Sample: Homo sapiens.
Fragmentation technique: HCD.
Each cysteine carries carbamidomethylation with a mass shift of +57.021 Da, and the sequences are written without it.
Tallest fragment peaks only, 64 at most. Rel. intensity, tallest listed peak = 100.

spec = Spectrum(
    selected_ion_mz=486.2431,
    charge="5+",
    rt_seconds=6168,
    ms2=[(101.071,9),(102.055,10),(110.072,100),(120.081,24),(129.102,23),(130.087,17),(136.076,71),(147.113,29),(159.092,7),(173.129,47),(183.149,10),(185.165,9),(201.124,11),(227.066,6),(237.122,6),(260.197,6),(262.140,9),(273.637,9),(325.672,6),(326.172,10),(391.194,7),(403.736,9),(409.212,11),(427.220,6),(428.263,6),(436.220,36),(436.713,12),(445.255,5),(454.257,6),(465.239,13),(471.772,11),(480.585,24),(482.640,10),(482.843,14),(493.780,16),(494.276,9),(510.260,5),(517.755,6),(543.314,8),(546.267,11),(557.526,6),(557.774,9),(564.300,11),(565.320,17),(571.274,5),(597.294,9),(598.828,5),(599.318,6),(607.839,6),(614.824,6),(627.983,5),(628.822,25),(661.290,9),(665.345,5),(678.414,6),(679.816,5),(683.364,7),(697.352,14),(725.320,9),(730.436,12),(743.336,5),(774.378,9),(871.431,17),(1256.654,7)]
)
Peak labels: 147.113 y1 +K, 262.140 y2 +D, 409.212 y3 +F, 546.267 y4 +H, 273.637 y4^2, 661.290 y5 +D, 774.378 y6 +L, 871.431 y7 +P, 436.220 y7^2, 517.755 y8^2 +Y, 391.194 y9^3 +H, 201.124 b2 +SL, 428.263 b4 +AR, 565.320 b5 +H, 678.414 b6 +L, 403.736 b7^2 +Q, 454.257 b8^2 +T, 564.300 b10^2 +YG, 1256.654 b11 +E, 628.822 b11^2, 697.352 b12^2 +H, 465.239 b12^3, 627.983 b16^3, 129.102 y1-H2O, 130.087 y1-NH3, 427.220 y7-H2O^2, 445.255 b8-H2O^2, 173.129 a2, 482.640 p-H2O^5, 482.843 p-NH3^5, 326.172 internal PLD, 101.071 immonium Q, 102.055 immonium E, 110.072 immonium H, 120.081 immonium F, 136.076 immonium Y
Possible sequences:
1. SLARHLQTYGEHYPLDHFDK (confidence 99%)
Modified residues: none
Molecular formula: C110H159N31O32
Calculated monoisotopic mass: 2426.1767 Da
Error: +1.0 ppm
Intensity explained: 73%
Bond coverage: 16 of 19
Taxon: Homo sapiens
Precursor neutral mass: 2426.179 Da